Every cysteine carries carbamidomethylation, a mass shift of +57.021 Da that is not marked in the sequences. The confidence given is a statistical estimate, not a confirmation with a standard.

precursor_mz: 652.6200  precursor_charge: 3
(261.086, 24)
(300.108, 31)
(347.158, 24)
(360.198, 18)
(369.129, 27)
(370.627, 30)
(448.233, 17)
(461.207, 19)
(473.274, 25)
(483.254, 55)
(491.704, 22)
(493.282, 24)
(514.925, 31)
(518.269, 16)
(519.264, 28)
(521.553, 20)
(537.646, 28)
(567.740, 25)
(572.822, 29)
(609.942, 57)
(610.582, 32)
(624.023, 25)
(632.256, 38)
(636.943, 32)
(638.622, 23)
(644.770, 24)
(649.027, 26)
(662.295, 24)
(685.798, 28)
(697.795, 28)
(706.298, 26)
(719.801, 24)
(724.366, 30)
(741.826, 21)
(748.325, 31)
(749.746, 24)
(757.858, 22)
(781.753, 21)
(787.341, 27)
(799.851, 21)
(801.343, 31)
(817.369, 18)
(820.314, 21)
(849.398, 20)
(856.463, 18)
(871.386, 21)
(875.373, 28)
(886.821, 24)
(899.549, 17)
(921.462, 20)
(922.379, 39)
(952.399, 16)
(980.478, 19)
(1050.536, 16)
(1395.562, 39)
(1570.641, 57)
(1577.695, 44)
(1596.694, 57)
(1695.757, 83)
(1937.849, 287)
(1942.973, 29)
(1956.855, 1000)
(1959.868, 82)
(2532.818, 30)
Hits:
1. EMVTQASTYLFEASQGR and a calcium ion in place of two protons (+37.947 Da), position not fixed by the fragments (40%)
2. KDDDASDKVFEDNSNEK (10%)
Different peptides fit this precursor.
Fragment assignments (best match): 1695.757 = y(15) | 1596.694 = y(14) | 748.325 = y(13)++ | 261.086 = b(2) | 461.207 = b(4) | 360.198 = y(3) | 518.269 = y(5)

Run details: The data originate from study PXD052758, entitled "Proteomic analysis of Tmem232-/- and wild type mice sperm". The biological source of the sample is Mus musculus. Sample details: material: sperm from caudal epididymis; time: 8 weeks old; multiplexed genotypes: Tmem232 knockout and wild type. Digest: trypsin. The experiment used timsTOF Pro as its mass spectrometer. Fragments with a clear isotope pattern were recalculated as singly charged ions.